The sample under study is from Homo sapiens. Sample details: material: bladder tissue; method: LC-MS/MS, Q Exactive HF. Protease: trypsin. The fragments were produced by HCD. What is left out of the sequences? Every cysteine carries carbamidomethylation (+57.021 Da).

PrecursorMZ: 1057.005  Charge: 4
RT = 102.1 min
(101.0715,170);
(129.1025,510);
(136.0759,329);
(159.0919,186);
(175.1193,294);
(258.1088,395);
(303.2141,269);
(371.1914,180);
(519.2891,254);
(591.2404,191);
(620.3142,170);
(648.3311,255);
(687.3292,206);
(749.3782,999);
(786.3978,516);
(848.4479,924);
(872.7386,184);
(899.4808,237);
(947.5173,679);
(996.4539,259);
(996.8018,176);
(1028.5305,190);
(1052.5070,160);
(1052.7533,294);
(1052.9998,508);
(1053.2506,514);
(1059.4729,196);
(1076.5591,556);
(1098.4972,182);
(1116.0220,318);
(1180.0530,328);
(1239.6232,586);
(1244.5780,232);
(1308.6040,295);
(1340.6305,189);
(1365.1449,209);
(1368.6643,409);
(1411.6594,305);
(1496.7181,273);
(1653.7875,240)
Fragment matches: 749.3782 y6, 848.4479 y7, 947.5173 y8, 1239.6232 y10, 1076.5591 y9, 786.3978 b7, 1053.2506 parent-17^4 M+2, 1052.9998 parent-17^4 M+1, 1368.6643 y11, 258.1088 internal QE, 136.0759 imm(Y), 1180.0530 b20^2, 1116.0220 b19^2, 1308.6040 b22^2, 175.1193 y1, 1052.7533 parent-17^4, 1496.7181 y12, 303.2141 y2, 648.3311 y5, 519.2891 y4, 899.4808 b8, 1365.1449 b23^2, 687.3292 b6, 1059.4729 b18^2, 1028.5305 b9, 159.0919 imm(W), 872.7386 b22^3, 371.1914 internal ELQ, 101.0715 imm(Q), 620.3142 y10^2, 1052.5070 parent-18^4
Suggested sequence: KQEETAVLEEDSADWEKELQQELQEYEVVTESEKR, 99%
Monoisotopic mass: 4223.9870 Da
Intensity explained: 83%